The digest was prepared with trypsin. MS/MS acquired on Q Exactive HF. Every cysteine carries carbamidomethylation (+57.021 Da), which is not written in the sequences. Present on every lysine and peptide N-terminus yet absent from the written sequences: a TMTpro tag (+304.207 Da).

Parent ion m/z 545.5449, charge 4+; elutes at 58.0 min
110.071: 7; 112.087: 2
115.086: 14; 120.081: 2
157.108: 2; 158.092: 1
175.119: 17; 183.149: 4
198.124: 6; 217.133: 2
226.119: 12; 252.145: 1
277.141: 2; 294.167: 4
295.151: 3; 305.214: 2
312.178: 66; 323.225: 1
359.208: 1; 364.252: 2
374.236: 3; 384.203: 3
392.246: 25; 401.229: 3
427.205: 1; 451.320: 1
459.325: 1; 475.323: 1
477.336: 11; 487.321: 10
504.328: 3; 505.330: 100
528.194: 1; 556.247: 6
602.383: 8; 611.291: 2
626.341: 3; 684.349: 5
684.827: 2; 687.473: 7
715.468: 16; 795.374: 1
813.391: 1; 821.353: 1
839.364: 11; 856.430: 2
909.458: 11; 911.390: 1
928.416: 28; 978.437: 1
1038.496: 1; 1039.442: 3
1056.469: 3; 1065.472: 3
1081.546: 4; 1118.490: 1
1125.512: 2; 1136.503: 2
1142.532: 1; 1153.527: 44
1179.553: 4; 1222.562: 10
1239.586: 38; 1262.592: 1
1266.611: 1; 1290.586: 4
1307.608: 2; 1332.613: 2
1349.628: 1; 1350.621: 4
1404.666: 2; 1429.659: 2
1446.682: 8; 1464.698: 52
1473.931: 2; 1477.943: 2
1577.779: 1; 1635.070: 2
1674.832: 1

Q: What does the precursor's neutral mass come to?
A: Multiplying (m/z − 1.00728) by 4 gives a neutral mass of 2178.150 Da.

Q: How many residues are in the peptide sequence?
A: 16 residues.

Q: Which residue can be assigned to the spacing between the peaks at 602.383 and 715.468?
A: They sit 113.085 apart, and that matches leucine or isoleucine (L/I) (residue mass 113.084).

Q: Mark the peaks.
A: 175.119: y1 +R, 312.178: y2 +H, 427.205: y3 +D, 556.247: y4 +E, 839.364: y7 +PAD, 1142.532: y9 +FR, 1239.586: y10 +P, 1464.698: y12 +PQ, 1577.779: y13 +I, 1674.832: y14 +P, 392.246: b1 +S, 505.330: b2 +I, 602.383: b3 +P, 715.468: b4 +I, 157.108: y1-H2O, 158.092: y1-NH3, 294.167: y2-H2O, 295.151: y2-NH3, 821.353: y7-H2O, 978.437: y8-NH3, 1125.512: y9-NH3, 1222.562: y10-NH3, 611.291: y10-H2O 2+, 1349.628: y11-H2O, 1350.621: y11-NH3, 1446.682: y12-H2O, 487.321: b2-H2O, 364.252: a1, 477.336: a2, 687.473: a4, 198.124: int PQ-CO, 226.119: int PQ, 401.229: int PFR, 528.194: int PADED, 626.341: int PQPFR, 684.349: int PFRPAD, 110.071: immonium H, 112.087: immonium R-NH3, 120.081: immonium F, 305.214: tag ion

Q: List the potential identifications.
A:
1. SIPIPQPFRPADEDHR (confidence 99%)

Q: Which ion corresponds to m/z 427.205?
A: The ion observed at m/z 427.205 is y3. It represents the last 3 residues (DHR), charge 1+.